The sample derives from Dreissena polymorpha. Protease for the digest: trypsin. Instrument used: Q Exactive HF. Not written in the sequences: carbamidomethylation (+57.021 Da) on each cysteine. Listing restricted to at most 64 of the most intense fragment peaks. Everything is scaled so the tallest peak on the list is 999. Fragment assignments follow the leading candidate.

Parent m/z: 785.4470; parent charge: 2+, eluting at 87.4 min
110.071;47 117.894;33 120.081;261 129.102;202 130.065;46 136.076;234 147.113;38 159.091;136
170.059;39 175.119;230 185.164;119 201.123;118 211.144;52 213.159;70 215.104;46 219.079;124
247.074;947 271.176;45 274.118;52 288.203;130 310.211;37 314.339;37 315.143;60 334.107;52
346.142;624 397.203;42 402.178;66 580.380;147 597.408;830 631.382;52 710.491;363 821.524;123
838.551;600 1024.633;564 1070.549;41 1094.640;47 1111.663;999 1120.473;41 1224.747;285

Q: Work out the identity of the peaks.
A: 1111.663 = y9, 247.074 = b2, 597.408 = y5, 346.142 = b3, 838.551 = y7, 1024.633 = y8, 710.491 = y6, 1224.747 = y10, 175.119 = y1, 580.380 = y5-NH3, 159.091 = immonium W, 288.203 = y2, 219.079 = a2, 821.524 = y7-NH3, 185.164 = int VL-CO, 201.123 = int LS, 213.159 = int VL, 402.178 = int SWQ, 315.143 = int WQ, 274.118 = int SW, 211.144 = int IP, 1094.640 = y9-NH3, 215.104 = int DV, 271.176 = y2-NH3, 310.211 = int PLV

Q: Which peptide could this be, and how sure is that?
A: MDVLSWQIPLVLR [very high]